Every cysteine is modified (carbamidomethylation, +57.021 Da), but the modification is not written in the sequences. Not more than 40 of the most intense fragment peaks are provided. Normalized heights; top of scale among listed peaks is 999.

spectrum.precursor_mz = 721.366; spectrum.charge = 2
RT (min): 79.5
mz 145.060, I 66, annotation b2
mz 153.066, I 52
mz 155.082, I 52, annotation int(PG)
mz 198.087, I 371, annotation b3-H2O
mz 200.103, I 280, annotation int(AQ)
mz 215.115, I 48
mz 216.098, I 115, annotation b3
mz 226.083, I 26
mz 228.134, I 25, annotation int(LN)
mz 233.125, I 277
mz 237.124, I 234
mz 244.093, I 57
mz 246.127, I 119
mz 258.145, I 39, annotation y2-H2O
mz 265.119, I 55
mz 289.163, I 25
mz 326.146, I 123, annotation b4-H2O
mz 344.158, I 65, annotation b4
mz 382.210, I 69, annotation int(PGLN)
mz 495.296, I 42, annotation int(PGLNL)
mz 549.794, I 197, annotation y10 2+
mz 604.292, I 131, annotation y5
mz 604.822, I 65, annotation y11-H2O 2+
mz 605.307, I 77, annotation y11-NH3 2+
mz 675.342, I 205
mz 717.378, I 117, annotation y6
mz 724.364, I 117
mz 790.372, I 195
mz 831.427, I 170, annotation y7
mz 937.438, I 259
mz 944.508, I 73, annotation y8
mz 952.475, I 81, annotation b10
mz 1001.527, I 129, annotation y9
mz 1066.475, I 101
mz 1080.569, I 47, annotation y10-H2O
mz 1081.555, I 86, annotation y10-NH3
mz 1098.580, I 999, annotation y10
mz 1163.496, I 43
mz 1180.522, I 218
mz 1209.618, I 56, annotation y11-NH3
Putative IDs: {"GSAQPGLNLNDVEK": "99%"}
Mods: none; Calculated mass: 1440.7209 Da; Share of listed intensity explained: 63%; Bonds covered: 9 of 13; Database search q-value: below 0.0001; Protein: Type I restriction-modification system, S subunit (hsdS, Q6MH62); Taxon: Bdellovibrio bacteriovorus; Order not shown by the fragments: G1-S2, D11-K14

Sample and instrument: Experimental condition: organism: Bdellovibrio bacteriovorus; material: cells; extract: whole cell extract; method: Q Exactive, HCD, 120 min gradient. For digestion, trypsin was used. Fragmented by HCD.